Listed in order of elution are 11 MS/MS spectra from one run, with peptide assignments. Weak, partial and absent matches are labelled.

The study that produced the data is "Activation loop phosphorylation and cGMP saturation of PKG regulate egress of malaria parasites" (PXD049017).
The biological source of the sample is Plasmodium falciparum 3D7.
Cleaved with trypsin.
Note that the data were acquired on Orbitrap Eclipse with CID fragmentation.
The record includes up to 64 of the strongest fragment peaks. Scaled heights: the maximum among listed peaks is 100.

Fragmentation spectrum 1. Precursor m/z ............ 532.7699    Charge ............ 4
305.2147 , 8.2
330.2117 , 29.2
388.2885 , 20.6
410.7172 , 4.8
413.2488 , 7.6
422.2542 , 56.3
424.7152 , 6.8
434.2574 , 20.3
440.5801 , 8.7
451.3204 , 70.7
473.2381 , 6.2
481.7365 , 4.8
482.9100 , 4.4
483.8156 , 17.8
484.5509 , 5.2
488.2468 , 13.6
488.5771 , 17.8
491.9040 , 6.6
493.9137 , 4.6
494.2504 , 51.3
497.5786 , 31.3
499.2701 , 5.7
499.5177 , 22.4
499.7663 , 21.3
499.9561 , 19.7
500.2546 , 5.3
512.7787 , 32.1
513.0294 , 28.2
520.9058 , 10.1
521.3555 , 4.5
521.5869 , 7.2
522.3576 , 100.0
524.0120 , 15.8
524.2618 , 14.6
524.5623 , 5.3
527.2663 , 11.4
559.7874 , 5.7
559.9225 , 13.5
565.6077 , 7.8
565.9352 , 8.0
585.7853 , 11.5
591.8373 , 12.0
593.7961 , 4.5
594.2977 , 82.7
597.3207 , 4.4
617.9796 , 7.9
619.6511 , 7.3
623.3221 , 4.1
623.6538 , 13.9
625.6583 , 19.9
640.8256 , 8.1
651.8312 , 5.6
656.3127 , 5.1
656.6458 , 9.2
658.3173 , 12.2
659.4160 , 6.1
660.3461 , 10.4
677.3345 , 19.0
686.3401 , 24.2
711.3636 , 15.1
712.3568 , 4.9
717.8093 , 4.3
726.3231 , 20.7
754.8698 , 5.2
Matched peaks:
305.2147: whole tag
330.2117: y3²⁺
413.2488: y5-H2O²⁺
422.2542: y5²⁺
424.7152: b4²⁺
434.2574: b1
451.3204: y1
473.2381: y9³⁺
481.7365: b5²⁺
522.3576: y2
559.7874: b6²⁺
559.9225: b11³⁺
565.6077: y11³⁺
591.8373: y8-H3PO4²⁺
594.2977: b7-H3PO4²⁺
597.3207: b2
640.8256: y8²⁺
659.4160: y3
686.3401: b9-H3PO4²⁺
711.3636: b3
726.3231: b9-H2O²⁺
754.8698: b10-H3PO4²⁺
Candidates, best first:
1) [TMTpro]-EYNHNRS[Phospho]PSHAK[TMTpro] - probable, 95%
Precursor mass error: -0.1 ppm | Bond coverage: 10 of 11 | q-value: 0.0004 | Protein: Cyclin-dependent kinase 2 homolog (PF3D7_0415300, Q8I1T4) | Measured neutral mass: 2127.050 Da

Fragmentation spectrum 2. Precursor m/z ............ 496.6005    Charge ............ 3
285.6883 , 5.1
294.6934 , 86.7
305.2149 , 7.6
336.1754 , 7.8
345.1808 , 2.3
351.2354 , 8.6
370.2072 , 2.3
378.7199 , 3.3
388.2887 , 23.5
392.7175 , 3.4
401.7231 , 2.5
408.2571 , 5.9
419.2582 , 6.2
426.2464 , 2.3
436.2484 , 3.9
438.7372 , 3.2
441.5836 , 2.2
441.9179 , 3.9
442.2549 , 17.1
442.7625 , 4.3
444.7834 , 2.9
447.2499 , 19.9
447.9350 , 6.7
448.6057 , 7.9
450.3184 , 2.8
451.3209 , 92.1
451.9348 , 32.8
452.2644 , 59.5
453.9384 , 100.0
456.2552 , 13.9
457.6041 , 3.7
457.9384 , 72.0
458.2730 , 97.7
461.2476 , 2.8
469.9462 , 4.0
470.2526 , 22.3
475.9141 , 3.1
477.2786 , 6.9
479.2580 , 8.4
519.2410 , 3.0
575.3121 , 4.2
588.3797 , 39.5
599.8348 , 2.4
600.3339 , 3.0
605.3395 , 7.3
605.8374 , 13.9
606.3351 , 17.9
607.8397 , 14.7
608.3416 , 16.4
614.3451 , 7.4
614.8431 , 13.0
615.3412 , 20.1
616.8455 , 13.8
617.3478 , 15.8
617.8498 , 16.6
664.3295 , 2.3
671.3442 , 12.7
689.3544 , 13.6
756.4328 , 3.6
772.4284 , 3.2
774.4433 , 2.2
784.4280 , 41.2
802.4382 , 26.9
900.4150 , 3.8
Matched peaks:
294.6934: y2²⁺
305.2149: whole tag
351.2354: y3²⁺
408.2571: y4²⁺
419.2582: b1
451.3209: y1
470.2526: b6-H3PO4²⁺
519.2410: b6²⁺
575.3121: b3-H3PO4
588.3797: y2
689.3544: b4-H3PO4
802.4382: b5-H3PO4
900.4150: b5
Candidates, best first:
1) [TMTpro]-NSS[Phospho]NIHK[TMTpro] - likely, 65%
2) [TMTpro]-NS[Phospho]SNIHK[TMTpro] - unlikely, 35%
Protein: Protein transport protein SEC7, putative (PF3D7_1442900, Q8IL42) | Measured neutral mass: 1486.780 Da

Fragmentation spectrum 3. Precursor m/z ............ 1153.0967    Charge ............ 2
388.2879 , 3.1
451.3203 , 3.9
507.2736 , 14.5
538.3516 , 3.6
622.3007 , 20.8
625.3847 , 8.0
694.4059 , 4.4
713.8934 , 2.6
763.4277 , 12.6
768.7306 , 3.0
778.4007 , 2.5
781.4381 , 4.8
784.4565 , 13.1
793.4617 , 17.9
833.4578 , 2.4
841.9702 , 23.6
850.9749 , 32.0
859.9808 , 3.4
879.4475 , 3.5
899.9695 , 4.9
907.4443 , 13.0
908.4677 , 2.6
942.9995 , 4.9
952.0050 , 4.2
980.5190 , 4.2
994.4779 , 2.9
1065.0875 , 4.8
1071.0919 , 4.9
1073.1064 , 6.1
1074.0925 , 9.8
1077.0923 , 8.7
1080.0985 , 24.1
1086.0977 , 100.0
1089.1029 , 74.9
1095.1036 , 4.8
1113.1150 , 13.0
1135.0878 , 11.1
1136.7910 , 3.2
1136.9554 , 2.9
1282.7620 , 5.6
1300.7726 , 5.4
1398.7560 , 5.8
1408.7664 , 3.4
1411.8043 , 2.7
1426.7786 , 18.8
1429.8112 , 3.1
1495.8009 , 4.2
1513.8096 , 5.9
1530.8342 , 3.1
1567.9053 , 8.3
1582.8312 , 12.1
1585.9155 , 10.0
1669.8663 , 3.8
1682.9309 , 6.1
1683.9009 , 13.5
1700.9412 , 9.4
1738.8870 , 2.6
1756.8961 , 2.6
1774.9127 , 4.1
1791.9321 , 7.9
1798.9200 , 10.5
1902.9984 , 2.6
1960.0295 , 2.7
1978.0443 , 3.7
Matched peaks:
451.3203: y1
507.2736: b2
538.3516: y2
622.3007: b3
625.3847: y3
694.4059: y4-H3PO4
713.8934: b7²⁺
778.4007: b4
781.4381: y5-H3PO4
793.4617: y9-H3PO4²⁺
850.9749: y10-H3PO4²⁺
879.4475: a5
899.9695: y10²⁺
907.4443: b5
994.4779: b6
1300.7726: y7-H3PO4
1398.7560: y7
1408.7664: b7-H2O
1426.7786: b7
1429.8112: y8-H3PO4
1495.8009: b8-H2O
1513.8096: b8
1582.8312: b9-H3PO4
1585.9155: y9-H3PO4
1669.8663: b10-H3PO4
1683.9009: y9
1700.9412: y10-H3PO4
1756.8961: b11-H3PO4
1798.9200: y10
Candidates, best first:
1) [TMTpro]-SDDRESK[TMTpro]SS[Phospho]SSK[TMTpro] - probable, 95%
Precursor mass error: +0.4 ppm | Bond coverage: 10 of 11 | Protein: Early transcribed membrane protein 4 (PF3D7_0423700, Q8IFM9) | Measured neutral mass: 2304.179 Da

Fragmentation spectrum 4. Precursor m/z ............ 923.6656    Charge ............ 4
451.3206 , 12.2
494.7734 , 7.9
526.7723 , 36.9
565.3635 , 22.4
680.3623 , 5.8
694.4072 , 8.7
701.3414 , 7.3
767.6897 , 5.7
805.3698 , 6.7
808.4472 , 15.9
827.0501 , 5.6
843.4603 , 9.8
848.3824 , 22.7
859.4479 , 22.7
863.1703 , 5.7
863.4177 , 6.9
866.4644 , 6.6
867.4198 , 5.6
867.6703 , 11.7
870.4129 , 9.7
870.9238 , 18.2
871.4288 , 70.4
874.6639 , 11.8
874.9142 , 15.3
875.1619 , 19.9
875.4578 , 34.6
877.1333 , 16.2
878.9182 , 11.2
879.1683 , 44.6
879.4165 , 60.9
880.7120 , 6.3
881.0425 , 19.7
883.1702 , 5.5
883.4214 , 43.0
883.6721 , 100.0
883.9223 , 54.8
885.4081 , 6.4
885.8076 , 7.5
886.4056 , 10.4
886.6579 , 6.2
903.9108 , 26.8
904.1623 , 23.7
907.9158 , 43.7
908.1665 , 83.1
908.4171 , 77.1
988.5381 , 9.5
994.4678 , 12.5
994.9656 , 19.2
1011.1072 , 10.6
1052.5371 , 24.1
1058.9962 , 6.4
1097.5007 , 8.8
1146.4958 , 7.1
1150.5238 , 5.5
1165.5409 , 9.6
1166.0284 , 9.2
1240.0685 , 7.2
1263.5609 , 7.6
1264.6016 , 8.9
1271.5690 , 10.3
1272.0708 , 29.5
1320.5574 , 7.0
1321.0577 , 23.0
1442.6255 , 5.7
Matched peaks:
451.3206: y1
494.7734: y6-CH4SO²⁺
526.7723: y6²⁺
565.3635: y2
680.3623: b3
694.4072: y3
701.3414: b10²⁺
808.4472: y4
859.4479: b5-CH4SO
880.7120: b20³⁺
881.0425: y19³⁺
988.5381: y6-CH4SO
1052.5371: y6
1146.4958: b17-H2O²⁺
1165.5409: b8
1264.6016: b9
1271.5690: b20-H3PO4²⁺
1272.0708: y19-H3PO4²⁺
1320.5574: b20²⁺
1321.0577: y19²⁺
Candidates, best first:
1) [TMTpro]-M[Oxidation]VEQDAGNVHS[Phospho]NNRDQNSNEPM[Oxidation]NENK[TMTpro] - possible, 45%
2) [TMTpro]-M[Oxidation]VEQDAGNVHSNNRDQNS[Phospho]NEPM[Oxidation]NENK[TMTpro] - possible, 45%
Protein: Uncharacterized protein (PF3D7_1014900, Q8IJP6) | Measured neutral mass: 3690.633 Da

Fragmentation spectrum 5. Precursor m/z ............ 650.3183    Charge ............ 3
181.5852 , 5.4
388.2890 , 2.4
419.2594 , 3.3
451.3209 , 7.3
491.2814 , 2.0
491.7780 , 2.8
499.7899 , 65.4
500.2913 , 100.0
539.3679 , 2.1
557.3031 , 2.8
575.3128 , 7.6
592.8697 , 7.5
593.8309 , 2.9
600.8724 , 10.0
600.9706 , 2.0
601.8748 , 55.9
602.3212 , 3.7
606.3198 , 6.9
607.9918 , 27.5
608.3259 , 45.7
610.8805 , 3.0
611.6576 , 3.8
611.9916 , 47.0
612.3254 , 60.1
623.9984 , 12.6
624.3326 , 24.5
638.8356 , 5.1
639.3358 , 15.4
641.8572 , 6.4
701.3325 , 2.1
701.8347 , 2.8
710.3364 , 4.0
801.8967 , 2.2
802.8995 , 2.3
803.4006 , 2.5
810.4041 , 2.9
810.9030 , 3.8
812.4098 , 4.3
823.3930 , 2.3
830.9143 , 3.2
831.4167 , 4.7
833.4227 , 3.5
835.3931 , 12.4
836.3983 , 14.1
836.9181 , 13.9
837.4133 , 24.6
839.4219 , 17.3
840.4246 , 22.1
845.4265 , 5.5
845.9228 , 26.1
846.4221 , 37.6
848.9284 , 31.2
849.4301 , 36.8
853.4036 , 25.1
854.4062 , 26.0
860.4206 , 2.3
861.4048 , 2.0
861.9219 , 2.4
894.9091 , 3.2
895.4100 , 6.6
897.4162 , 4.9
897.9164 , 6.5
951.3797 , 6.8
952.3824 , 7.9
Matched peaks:
419.2594: b2
451.3209: y1
491.2814: y5-NH3²⁺
499.7899: y5²⁺
557.3031: y6²⁺
575.3128: b4-H3PO4
638.8356: y7²⁺
853.4036: b6-H3PO4
854.4062: b6-H3PO4 isotope
951.3797: b6
952.3824: b6 isotope
Candidates, best first:
1) [TMTpro]-GGSS[Phospho]YDYNNRK[TMTpro] - possible, 55%
2) [TMTpro]-GGS[Phospho]SYDYNNRK[TMTpro] - unlikely, 35%
Protein: RNA-binding protein, putative (PF3D7_1110400, Q8IIQ7) | Measured neutral mass: 1947.933 Da

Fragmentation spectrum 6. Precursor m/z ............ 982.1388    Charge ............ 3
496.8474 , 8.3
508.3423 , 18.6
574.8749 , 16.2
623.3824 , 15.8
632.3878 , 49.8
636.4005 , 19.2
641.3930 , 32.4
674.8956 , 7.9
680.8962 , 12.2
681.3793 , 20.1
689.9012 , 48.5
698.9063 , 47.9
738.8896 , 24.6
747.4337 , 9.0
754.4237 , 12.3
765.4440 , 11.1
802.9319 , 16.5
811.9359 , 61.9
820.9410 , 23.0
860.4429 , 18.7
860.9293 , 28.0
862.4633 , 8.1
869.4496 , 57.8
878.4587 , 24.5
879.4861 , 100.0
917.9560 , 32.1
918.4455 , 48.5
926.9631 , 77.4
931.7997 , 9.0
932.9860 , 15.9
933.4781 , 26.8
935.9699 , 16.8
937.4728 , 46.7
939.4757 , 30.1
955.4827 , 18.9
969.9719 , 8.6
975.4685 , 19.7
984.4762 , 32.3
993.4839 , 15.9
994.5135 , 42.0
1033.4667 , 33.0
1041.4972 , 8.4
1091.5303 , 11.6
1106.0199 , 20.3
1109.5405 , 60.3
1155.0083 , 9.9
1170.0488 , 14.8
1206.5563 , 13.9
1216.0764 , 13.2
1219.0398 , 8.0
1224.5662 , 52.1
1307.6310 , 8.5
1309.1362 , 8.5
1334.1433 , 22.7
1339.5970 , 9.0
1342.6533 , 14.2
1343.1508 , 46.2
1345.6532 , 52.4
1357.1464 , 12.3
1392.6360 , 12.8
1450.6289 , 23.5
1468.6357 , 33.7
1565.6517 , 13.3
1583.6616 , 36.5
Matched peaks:
496.8474: b3²⁺
508.3423: y2
574.8749: b5-H3PO4²⁺
632.3878: b6-H3PO4²⁺
636.4005: y3
681.3793: b6²⁺
689.9012: b7-H3PO4²⁺
738.8896: b7²⁺
747.4337: y4-H2O
754.4237: b8-H3PO4²⁺
765.4440: y4
811.9359: b9-H3PO4²⁺
860.9293: b9²⁺
862.4633: y5-NH3
869.4496: b10-H3PO4²⁺
879.4861: y5
918.4455: b10²⁺
926.9631: b11-H3PO4²⁺
984.4762: b12-H3PO4²⁺
994.5135: y6
1033.4667: b12²⁺
1041.4972: b13-H3PO4²⁺
1091.5303: y7-H2O
1106.0199: b14-H3PO4²⁺
1109.5405: y7
1155.0083: b14²⁺
1170.0488: b15-H3PO4²⁺
1206.5563: y8-H2O
1219.0398: b15²⁺
1224.5662: y8
1339.5970: y9
1450.6289: y10-H2O
1468.6357: y10
1565.6517: y11-H2O
1583.6616: y11
Candidates, best first:
1) [TMTpro]-K[TMTpro]RVSS[Phospho]DDEDDDDNEQGK[TMTpro] - likely, 80%
2) [TMTpro]-K[TMTpro]RVS[Phospho]SDDEDDDDNEQGK[TMTpro] - unlikely, 20%
Protein: Translocation protein SEC63, putative (PF3D7_1318800, Q8IEC8) | Measured neutral mass: 2943.395 Da

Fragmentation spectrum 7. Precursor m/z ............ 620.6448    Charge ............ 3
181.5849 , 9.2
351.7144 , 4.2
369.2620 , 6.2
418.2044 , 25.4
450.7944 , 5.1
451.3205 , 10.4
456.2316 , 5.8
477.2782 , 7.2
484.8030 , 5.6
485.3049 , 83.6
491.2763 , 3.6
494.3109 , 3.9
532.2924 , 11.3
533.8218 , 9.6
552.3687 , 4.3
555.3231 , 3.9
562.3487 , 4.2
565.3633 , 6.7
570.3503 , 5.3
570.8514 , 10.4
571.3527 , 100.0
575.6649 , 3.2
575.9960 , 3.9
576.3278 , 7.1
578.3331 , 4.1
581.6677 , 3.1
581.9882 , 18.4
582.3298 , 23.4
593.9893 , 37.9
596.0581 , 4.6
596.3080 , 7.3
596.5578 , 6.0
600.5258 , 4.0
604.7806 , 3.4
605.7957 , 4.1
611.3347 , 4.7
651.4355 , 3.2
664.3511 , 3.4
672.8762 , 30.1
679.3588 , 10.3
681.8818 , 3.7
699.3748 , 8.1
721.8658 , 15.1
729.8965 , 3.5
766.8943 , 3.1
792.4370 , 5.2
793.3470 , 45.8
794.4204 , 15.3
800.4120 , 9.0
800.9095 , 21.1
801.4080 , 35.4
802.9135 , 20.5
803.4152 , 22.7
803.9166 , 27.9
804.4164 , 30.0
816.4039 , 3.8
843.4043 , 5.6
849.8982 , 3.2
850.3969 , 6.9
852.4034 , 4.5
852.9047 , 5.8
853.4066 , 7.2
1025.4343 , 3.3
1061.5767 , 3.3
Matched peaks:
369.2620: b1²⁺
418.2044: y3
450.7944: b2²⁺
485.3049: b3-H3PO4²⁺
664.3511: b5²⁺
672.8762: b6-H3PO4²⁺
721.8658: b6²⁺
729.8965: b7-H3PO4²⁺
793.3470: y6
794.4204: b8-H3PO4²⁺
843.4043: b8²⁺
1025.4343: y8-H3PO4
Candidates, best first:
1) [TMTpro]-K[TMTpro]YS[Phospho]PYDNER - confident, 99%
Precursor mass error: +0.7 ppm | Bond coverage: 6 of 8 | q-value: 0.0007 | Protein: Uncharacterized protein (PF3D7_0923400, Q8I2S2) | Measured neutral mass: 1858.913 Da

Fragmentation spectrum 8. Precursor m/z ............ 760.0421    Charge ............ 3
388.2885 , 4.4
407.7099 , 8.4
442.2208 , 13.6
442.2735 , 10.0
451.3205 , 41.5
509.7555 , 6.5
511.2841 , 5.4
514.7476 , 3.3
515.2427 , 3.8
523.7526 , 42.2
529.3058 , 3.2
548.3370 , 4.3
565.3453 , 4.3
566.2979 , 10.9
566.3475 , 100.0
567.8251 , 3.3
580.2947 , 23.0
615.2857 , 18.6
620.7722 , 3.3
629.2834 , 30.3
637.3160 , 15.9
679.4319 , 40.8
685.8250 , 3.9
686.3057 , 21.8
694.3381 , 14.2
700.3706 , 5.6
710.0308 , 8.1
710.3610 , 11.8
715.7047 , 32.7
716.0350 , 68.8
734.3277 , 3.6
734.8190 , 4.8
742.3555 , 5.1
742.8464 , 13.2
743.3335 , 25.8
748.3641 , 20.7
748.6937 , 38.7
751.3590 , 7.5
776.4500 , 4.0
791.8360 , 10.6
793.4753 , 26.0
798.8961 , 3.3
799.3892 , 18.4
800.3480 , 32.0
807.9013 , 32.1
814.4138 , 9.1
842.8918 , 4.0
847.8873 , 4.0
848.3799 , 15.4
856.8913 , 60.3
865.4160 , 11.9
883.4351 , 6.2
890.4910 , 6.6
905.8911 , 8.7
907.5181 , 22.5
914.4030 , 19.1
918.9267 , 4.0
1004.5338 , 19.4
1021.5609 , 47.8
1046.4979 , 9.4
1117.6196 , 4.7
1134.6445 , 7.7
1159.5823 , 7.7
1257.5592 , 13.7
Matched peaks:
407.7099: b5²⁺
442.2208: b6-H3PO4²⁺
442.2735: b1
451.3205: y1
511.2841: y6²⁺
523.7526: b7-H3PO4²⁺
529.3058: b2
548.3370: y2-H2O
566.3475: y2
567.8251: y7²⁺
580.2947: b8-H3PO4²⁺
620.7722: b8-NH3²⁺
629.2834: b8²⁺
637.3160: b9-H3PO4²⁺
679.4319: y3
686.3057: b9²⁺
694.3381: b10-H3PO4²⁺
700.3706: b4
734.3277: b10-H2O²⁺
734.8190: b10-NH3²⁺
743.3335: b10²⁺
751.3590: b11-H3PO4²⁺
776.4500: y4-NH3
791.8360: b11-NH3²⁺
793.4753: y4
800.3480: b11²⁺
807.9013: b12-H3PO4²⁺
814.4138: b5
847.8873: b12-H2O²⁺
848.3799: b12-NH3²⁺
856.8913: b12²⁺
865.4160: b13-H3PO4²⁺
883.4351: b6-H3PO4
890.4910: y5-NH3
905.8911: b13-NH3²⁺
907.5181: y5
914.4030: b13²⁺
918.9267: y13²⁺
1004.5338: y6-NH3
1021.5609: y6
1046.4979: b7-H3PO4
1117.6196: y7-NH3
1134.6445: y7
1159.5823: b8-H3PO4
1257.5592: b8
Candidates, best first:
1) [TMTpro]-HSGNNS[Phospho]YINNNLDK[TMTpro] - confident, 99%
Precursor mass error: +0.4 ppm | Bond coverage: 11 of 13 | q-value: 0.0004 | Protein: Major facilitator superfamily-related transporter, putative (PF3D7_0614300, C6KSY4) | Measured neutral mass: 2277.104 Da

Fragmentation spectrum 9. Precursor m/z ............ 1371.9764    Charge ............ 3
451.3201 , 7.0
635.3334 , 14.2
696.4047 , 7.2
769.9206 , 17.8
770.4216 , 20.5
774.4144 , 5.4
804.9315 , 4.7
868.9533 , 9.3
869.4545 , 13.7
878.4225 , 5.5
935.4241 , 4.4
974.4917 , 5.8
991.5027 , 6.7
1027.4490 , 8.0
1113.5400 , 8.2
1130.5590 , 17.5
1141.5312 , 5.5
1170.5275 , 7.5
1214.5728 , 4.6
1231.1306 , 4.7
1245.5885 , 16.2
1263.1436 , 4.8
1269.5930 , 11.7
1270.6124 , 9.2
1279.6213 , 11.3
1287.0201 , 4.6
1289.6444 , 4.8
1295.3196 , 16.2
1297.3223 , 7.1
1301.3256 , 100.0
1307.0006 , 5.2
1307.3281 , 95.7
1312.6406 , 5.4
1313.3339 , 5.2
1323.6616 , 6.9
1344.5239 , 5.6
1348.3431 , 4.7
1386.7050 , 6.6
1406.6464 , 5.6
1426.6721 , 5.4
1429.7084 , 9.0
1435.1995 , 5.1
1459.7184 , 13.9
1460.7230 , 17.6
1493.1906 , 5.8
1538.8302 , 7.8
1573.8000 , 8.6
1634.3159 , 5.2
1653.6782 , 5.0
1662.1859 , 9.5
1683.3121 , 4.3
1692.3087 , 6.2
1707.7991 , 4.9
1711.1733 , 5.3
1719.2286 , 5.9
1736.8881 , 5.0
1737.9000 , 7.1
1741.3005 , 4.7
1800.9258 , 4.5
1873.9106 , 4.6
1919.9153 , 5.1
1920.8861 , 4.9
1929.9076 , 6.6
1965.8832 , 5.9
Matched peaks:
451.3201: y1
635.3334: b3
769.9206: b8²⁺
770.4216: b8²⁺ isotope
774.4144: y3
868.9533: b10-H3PO4²⁺
869.4545: b10-H3PO4²⁺ isotope
878.4225: b5
991.5027: b6
1113.5400: y6-NH3
1130.5590: y6
1245.5885: y7
1426.6721: b19-NH3²⁺
1459.7184: y9
1460.7230: y9 isotope
1538.8302: b8
1736.8881: b10-H3PO4
1737.9000: b10-H3PO4 isotope
Candidates, best first:
1) [TMTpro]-QSDNEIK[TMTpro]DS[Phospho]EPS[Phospho]SENLLTLDQNNYC[Carbamidomethyl]K[TMTpro] - possible, 45%
2) [TMTpro]-QSDNEIK[TMTpro]DS[Phospho]EPSS[Phospho]ENLLTLDQNNYC[Carbamidomethyl]K[TMTpro] - possible, 40%
3) [TMTpro]-QSDNEIK[TMTpro]DSEPS[Phospho]S[Phospho]ENLLTLDQNNYC[Carbamidomethyl]K[TMTpro] - unlikely, 5%
Protein: Protein transport protein SEC7, putative (PF3D7_1442900, Q8IL42) | Measured neutral mass: 4112.907 Da

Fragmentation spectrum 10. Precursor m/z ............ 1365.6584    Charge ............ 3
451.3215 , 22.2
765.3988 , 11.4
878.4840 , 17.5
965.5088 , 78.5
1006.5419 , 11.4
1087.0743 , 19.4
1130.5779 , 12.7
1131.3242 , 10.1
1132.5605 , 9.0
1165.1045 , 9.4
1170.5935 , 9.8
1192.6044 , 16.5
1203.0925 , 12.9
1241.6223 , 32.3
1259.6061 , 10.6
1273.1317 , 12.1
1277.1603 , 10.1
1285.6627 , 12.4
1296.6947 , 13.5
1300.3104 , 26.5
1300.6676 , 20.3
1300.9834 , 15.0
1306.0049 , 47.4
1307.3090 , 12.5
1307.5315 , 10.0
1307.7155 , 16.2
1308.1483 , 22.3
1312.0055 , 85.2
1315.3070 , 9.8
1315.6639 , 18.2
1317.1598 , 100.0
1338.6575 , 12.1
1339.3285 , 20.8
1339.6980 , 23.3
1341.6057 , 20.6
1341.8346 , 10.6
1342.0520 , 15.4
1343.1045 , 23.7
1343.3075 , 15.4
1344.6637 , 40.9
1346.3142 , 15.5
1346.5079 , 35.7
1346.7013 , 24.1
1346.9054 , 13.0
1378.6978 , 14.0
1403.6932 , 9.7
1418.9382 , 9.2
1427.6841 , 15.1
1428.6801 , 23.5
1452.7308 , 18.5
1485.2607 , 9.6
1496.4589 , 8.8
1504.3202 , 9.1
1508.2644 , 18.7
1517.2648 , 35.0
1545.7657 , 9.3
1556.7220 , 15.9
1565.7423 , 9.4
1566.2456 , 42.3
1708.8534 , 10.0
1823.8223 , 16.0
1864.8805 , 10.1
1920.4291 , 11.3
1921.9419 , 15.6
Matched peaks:
451.3215: y1
765.3988: b4
878.4840: b5
965.5088: y5
1006.5419: b6
1192.6044: b8
1241.6223: y7
1285.6627: b18-H3PO4²⁺
1378.6978: b20-H3PO4²⁺
1427.6841: y9
1428.6801: y9 isotope
1452.7308: b10
1556.7220: y10
1565.7423: b22²⁺
Candidates, best first:
1) [TMTpro]-ETTEIQGEIM[Oxidation]GETK[TMTpro]S[Phospho]SIEADFEPQEC[Carbamidomethyl]K[TMTpro] - unlikely, 35%
2) [TMTpro]-ETTEIQGEIM[Oxidation]GETK[TMTpro]SS[Phospho]IEADFEPQEC[Carbamidomethyl]K[TMTpro] - unlikely, 35%
3) [TMTpro]-ETTEIQGEIM[Oxidation]GET[Phospho]K[TMTpro]SSIEADFEPQEC[Carbamidomethyl]K[TMTpro] - unlikely, 20%
Protein: Coronin (PF3D7_1251200, Q8I4S2) | Measured neutral mass: 4093.953 Da

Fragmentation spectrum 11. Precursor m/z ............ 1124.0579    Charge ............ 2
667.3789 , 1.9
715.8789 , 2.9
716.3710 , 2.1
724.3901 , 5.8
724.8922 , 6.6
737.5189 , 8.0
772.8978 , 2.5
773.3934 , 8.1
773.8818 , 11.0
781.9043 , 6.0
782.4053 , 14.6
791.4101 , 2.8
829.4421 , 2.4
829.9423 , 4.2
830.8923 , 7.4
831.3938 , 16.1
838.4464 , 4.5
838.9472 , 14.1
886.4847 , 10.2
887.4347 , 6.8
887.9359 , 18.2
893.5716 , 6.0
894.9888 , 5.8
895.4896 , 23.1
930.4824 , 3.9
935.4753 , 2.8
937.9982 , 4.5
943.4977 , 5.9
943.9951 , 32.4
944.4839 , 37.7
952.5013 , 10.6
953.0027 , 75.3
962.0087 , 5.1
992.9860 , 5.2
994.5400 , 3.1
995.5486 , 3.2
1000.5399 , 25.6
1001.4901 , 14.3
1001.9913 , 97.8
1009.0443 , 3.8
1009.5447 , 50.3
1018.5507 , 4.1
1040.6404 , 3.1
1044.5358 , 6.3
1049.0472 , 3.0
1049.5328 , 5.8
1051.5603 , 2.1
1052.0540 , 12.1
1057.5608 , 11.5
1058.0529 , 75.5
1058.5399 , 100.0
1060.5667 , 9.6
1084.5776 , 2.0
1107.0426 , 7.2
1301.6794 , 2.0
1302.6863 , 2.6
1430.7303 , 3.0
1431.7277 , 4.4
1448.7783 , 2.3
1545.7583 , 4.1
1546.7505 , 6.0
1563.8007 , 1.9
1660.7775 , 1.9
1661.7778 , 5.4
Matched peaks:
724.3901: b7-H3PO4²⁺
724.8922: b7-H3PO4²⁺ isotope
737.5189: b1
781.9043: b8-H3PO4²⁺
830.8923: b8²⁺
838.4464: b9-H3PO4²⁺
887.4347: b9²⁺
893.5716: b3-H3PO4
894.9888: b10-H3PO4²⁺
952.5013: b11-H3PO4²⁺
992.9860: b11-NH3²⁺
1001.4901: b11²⁺
1009.0443: b12-H3PO4²⁺
1040.6404: b4-H3PO4
1301.6794: b5
1302.6863: b5 isotope
1430.7303: b6
1431.7277: b6 isotope
1545.7583: b7
1546.7505: b7 isotope
1660.7775: b8
Candidates, best first:
1) [TMTpro]-K[TMTpro]SS[Phospho]FYEDDLLDIN - possible, 55%
2) [TMTpro]-K[TMTpro]S[Phospho]SFYEDDLLDIN - unlikely, 35%
Protein: Bifunctional glucose-6-phosphate 1-dehydrogenase/6-phosphogluconolactonase (GluPho, Q8IKU0) | Measured neutral mass: 2246.101 Da